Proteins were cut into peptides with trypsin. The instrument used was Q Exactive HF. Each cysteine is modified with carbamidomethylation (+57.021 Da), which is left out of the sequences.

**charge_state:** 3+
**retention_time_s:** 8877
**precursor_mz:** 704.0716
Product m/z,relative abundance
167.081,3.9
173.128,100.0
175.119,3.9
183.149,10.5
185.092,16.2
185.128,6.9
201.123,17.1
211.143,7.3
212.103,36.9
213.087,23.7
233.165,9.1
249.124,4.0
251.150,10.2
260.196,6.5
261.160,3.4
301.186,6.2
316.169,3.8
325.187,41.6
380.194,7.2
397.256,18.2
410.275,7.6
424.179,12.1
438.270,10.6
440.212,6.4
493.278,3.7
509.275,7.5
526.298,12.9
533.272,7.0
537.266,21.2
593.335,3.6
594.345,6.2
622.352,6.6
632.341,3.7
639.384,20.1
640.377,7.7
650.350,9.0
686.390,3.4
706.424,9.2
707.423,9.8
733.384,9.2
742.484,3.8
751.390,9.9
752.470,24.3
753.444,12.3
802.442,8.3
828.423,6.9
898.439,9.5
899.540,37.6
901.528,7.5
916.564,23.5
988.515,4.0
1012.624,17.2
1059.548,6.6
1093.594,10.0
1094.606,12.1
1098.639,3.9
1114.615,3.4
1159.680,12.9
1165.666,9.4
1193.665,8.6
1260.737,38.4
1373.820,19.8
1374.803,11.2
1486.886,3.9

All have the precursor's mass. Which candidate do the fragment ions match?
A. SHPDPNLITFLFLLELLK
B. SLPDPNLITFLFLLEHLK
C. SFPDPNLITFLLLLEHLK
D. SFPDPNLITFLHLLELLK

SLPDPNLITFLFLLEHLK (B). b and y ions matched to peaks: 1 for A, 12 for B, 5 for C and 1 for D.

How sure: high
Ion assignments: 173.13 = a2, 183.15 = int. LP-CO, 185.09 = int. PD-CO, 201.12 = b2, 211.14 = int. LP, 212.10 = int. PN, 213.09 = int. PD, 233.17 = int. FL-CO, 249.12 = int. TF, 251.15 = int. HL, 260.20 = y2, 261.16 = int. FL, 325.19 = int. PNL, 380.19 = int. LEH, 397.26 = y3, 438.27 = int. PNLI, 440.21 = int. DPNL, 493.28 = int. LLEH, 509.28 = y4-NH3, 526.30 = y4, 537.27 = int. PDPNL, 622.35 = y5-NH3, 639.38 = y5, 650.35 = int. PDPNLI, 686.39 = int. PNLITF, 752.47 = y6, 899.54 = y7, 1012.62 = y8, 1159.68 = y9, 1193.67 = b11-H2O, 1260.74 = y10, 1373.82 = y11, 1486.89 = y12